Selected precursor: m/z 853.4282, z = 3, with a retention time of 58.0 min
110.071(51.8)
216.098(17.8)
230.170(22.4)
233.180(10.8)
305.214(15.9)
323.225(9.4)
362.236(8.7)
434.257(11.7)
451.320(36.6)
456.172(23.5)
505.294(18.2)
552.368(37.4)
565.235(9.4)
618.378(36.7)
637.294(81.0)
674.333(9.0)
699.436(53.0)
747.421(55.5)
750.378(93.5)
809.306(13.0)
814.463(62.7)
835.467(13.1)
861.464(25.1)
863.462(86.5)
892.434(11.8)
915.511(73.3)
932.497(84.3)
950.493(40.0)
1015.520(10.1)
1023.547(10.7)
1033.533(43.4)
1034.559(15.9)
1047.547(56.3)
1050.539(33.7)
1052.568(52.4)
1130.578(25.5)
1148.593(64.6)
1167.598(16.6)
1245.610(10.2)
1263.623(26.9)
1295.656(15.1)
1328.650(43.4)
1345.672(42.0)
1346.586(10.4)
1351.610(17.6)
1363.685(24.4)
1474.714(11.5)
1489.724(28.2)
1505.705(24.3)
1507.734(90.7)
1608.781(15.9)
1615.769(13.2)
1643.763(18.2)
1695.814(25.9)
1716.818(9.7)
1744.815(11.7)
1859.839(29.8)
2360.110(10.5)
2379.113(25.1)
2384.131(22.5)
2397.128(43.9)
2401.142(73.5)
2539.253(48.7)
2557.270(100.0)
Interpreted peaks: imm H = 110.071, intact tag = 305.214, b1 = 362.236, y1 = 451.320, int PDQD = 456.172, y2 = 552.368, b3 = 637.294, y3 = 699.436, b4 = 750.378, y4 = 814.463, a5 = 835.467, b5 = 863.462, y5 = 915.511, b6 = 950.493, b7-H2O = 1033.533, y6-H2O = 1034.559, y6 = 1052.568, b8-H2O = 1130.578, b8 = 1148.593, y7 = 1167.598, b9-H2O = 1245.610, b9 = 1263.623, y8 = 1295.656, y10-H2O = 1489.724, y10 = 1507.734, y11 = 1608.781, a12 = 1615.769, b12 = 1643.763, y12 = 1695.814, a13 = 1716.818, b13 = 1744.815, b14 = 1859.839
Plausible peptides:
1. [TMTpro]-GC[Carbamidomethyl]DLISTPDQDHTDFTK[TMTpro], almost certain, 99%
Monoisotopic mass: 2557.2616 Da | Precursor mass error: +0.5 ppm | Intensity explained: 56% | Bonds covered: 15 of 16 | Organism: Rattus norvegicus | Neutral mass: 2557.263 Da | Order taken from the database: C2-D3

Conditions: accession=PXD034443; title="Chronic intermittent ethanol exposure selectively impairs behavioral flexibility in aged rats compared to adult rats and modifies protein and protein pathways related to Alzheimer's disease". The sample originates from Rattus norvegicus. Conditions of this sample: material: hippocampus; time: young adult (8 weeks old at start); tmt mix: ethanol gavage and water gavage rats; fraction: 17. For digestion, trypsin was used. Instrument = Q Exactive HF.